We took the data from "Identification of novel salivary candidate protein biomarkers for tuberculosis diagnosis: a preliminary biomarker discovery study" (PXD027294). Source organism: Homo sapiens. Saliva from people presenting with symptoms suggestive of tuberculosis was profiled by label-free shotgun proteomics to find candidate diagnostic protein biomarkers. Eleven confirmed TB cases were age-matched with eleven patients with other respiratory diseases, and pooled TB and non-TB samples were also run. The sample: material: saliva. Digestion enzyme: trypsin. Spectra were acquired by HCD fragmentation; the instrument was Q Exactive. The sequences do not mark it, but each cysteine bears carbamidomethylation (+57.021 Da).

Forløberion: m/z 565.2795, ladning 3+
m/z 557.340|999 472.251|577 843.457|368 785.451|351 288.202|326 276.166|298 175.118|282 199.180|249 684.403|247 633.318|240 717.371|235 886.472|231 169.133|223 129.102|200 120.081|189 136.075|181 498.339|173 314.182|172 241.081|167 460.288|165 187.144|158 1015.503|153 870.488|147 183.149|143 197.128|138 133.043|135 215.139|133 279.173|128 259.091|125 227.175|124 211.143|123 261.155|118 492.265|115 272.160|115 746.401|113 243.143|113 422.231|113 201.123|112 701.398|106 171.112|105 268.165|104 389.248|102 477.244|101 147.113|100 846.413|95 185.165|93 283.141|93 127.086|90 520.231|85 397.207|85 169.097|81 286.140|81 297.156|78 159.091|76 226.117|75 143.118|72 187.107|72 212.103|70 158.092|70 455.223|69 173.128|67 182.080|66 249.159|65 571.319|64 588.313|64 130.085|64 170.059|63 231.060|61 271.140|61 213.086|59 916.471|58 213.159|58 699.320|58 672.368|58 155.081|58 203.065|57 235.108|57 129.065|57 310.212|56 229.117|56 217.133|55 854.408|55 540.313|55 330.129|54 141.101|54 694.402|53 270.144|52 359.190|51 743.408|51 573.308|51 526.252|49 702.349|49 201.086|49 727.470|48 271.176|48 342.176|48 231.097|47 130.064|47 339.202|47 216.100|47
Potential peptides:
1. AK[+43.0058]AYLEEECPATLR (60%)
2. [+43.0058]-AKAYLEEECPATLR (30%)
Observed mass: 1692.817 Da
Ions assigned (top candidate): 133.043 = immonium C(cam), 136.075 = immonium Y, 158.092 = y1-NH3, 175.118 = y1, 226.117 = b2-NH3, 243.143 = b2, 270.144 = int(PAT), 271.176 = y2-NH3, 279.173 = y5++, 288.202 = y2, 297.156 = b3-NH3, 314.182 = b3, 359.190 = y6++, 389.248 = y3, 460.288 = y4, 477.244 = b4, 540.313 = y5-NH3, 557.340 = y5, 573.308 = b5-NH3, 702.349 = b6-NH3, 717.371 = y6, 846.413 = y7